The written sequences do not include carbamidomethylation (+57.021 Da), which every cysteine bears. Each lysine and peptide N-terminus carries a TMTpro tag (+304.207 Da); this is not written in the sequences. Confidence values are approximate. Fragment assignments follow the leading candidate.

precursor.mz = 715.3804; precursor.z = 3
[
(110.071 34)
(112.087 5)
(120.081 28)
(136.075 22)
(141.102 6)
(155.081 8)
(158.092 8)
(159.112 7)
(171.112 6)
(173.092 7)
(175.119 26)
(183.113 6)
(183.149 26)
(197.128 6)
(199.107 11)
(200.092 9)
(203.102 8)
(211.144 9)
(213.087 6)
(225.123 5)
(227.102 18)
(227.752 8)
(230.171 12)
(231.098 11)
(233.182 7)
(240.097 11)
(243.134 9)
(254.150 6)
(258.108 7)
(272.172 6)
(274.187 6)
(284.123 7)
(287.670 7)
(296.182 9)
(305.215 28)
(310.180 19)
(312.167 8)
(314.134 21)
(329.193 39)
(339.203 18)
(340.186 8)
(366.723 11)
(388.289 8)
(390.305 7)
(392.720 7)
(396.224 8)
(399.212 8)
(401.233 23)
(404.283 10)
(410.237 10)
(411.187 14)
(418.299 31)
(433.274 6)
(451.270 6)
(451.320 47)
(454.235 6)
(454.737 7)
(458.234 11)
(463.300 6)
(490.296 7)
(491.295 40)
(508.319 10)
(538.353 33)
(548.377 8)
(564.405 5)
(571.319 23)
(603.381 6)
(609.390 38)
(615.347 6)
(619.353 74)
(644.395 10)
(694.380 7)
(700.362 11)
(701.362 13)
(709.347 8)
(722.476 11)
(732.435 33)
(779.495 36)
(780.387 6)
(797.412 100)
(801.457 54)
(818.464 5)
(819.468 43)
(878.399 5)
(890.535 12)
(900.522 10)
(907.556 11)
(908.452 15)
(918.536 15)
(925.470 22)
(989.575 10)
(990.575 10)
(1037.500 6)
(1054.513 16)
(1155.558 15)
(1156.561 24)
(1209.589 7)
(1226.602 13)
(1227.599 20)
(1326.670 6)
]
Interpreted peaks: 175.119 = y1 +R, 272.172 = y2 +P, 329.193 = y3 +G, 458.234 = y4 +E, 571.319 = y5 +L, 700.362 = y6 +E, 797.412 = y7 +P, 399.212 = y7^2+, 925.470 = y8 +Q, 1054.513 = y9 +E, 1155.558 = y10 +T, 1226.602 = y11 +A, 491.295 = b1 +W, 619.353 = b2 +Q, 732.435 = b3 +L, 819.468 = b4 +S, 918.536 = b5 +V, 989.575 = b6 +A, 158.092 = y1-NH3, 312.167 = y3-NH3, 780.387 = y7-NH3, 908.452 = y8-NH3, 454.235 = y8-H2O^2+, 1037.500 = y9-NH3, 801.457 = b4-H2O, 900.522 = b5-H2O, 463.300 = a1, 890.535 = a5, 155.081 = internal GP, 171.112 = internal VA, 173.092 = internal AT, 199.107 = internal PE-CO, 203.102 = internal TE-CO, 213.087 = internal TE-H2O, 225.123 = internal EL-H2O, 227.102 = internal PE, 231.098 = internal TE, 240.097 = internal EQ-H2O, 243.134 = internal EL, 258.108 = internal EQ, 284.123 = internal EGP, 340.186 = internal PEL, 112.087 = imm. R-NH3, 305.215 = tag ion, 990.575 = b6 isotope
Proposed peptides:
1. WQLSVATEQPELEGPR | 99%
Chemical formula: C89[13C]7H151N23[15N]2O30; Theoretical neutral mass: 2143.1234 Da; Error: -1.9 ppm; Share of listed intensity explained: 52%; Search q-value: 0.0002; Organism: Homo sapiens; Observed mass: 2143.119 Da

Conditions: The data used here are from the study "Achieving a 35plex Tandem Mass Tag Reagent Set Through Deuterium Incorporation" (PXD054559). Source organism: Homo sapiens. Recorded for this sample: material: cells. Digestion protease: trypsin. Note that fragmentation was by HCD.